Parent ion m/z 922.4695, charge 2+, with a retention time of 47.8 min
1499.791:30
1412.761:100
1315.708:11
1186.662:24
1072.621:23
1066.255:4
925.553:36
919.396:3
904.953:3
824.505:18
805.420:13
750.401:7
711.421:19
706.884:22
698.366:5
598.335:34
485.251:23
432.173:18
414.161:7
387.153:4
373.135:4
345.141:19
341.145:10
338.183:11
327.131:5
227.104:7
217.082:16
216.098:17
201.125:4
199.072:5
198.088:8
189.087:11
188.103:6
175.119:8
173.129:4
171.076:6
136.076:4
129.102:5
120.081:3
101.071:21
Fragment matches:
  175.119 y1 +R
  338.183 y2 +Y
  485.251 y3 +F
  598.335 y4 +L
  711.421 y5 +I
  824.505 y6 +L
  925.553 y7 +T
  1072.621 y8 +F
  1186.662 y9 +N
  1315.708 y10 +E
  1412.761 y11 +P
  706.884 y11++
  1499.791 y12 +S
  750.401 y12++
  217.082 b2 +SE
  345.141 b3 +Q
  432.173 b4 +S
  698.366 y11-NH3++
  805.420 y13-H2O++
  199.072 b2-H2O
  327.131 b3-H2O
  414.161 b4-H2O
  189.087 a2
  188.103 QS-CO internal
  198.088 QS-H2O internal
  216.098 QS internal
  227.104 PE internal
  341.145 PEN internal
  101.071 imm Q
  120.081 imm F
  136.076 imm Y
Peptide: SEQSPENFTLILFYR - 0.99
Modified residues: none
Theoretical neutral mass: 1842.9152 Da
Intensity explained: 93%
Backbone bonds with an ion: 13 of 14
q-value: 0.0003
Protein match: Alkyl hydroperoxide reductase/ Thiol specific antioxidant/ Mal allergen (Celly_2836, F0RBK3)
Protein positions: 24-38
Species: Cellulophaga lytica
Neutral mass: 1842.924 Da
Cleavage: one end was not made by the enzyme

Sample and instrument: The study covers Cellulophaga lytica and Pseudosulfitobacter pseudonitzschiae. The sample: material: cells from agar colonies; medium: RMAR agar (1.2% agar). Proteins were subjected to digestion with trypsin. For these measurements the instrument was Orbitrap Exploris 480 and fragmentation was done by HCD.